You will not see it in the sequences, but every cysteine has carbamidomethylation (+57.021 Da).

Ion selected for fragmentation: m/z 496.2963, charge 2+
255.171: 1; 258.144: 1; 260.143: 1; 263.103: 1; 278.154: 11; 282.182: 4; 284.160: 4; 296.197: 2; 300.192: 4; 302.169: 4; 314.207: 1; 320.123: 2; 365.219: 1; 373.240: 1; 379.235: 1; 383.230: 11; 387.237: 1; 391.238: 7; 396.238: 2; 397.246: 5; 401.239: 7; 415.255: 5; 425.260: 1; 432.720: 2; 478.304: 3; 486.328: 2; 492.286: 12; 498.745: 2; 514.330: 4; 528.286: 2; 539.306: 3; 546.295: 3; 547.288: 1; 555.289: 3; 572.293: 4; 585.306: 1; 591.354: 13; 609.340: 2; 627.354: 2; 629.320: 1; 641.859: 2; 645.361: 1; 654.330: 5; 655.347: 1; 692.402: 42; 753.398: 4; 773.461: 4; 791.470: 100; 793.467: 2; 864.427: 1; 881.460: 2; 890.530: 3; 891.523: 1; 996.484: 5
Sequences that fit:
  TVVTVTIMK	almost certain
Mods: none | Elemental formula: C44H82N10O13S | Precursor error: -0.3 ppm | Share of listed intensity explained: 77% | Bonds covered: 7 of 8 | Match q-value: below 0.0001 | Protein: Uncharacterized protein (MXAN_5047, Q1D2C1) | Taxon: Myxococcus xanthus
Annotation:
y2-H2O	260.143
y2	278.154
b3-H2O	282.182
int. TVT-H2O	284.160
int. VTI-H2O	296.197
b3	300.192
int. TVT	302.169
int. VTI	314.207
b4-H2O	383.230
y7-H2O 2+	387.237
y3	391.238
y7 2+	396.238
b4	401.239
int. TVTI	415.255
y4	492.286
y5	591.354
y6	692.402
y7-H2O	773.461
y7	791.470
y8	890.530

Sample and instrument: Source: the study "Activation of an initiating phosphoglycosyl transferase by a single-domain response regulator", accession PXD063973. Source organism: Myxococcus xanthus DK 1622. Digest: trypsin. Instrument used: Orbitrap Exploris 480. Fragmentation used: HCD.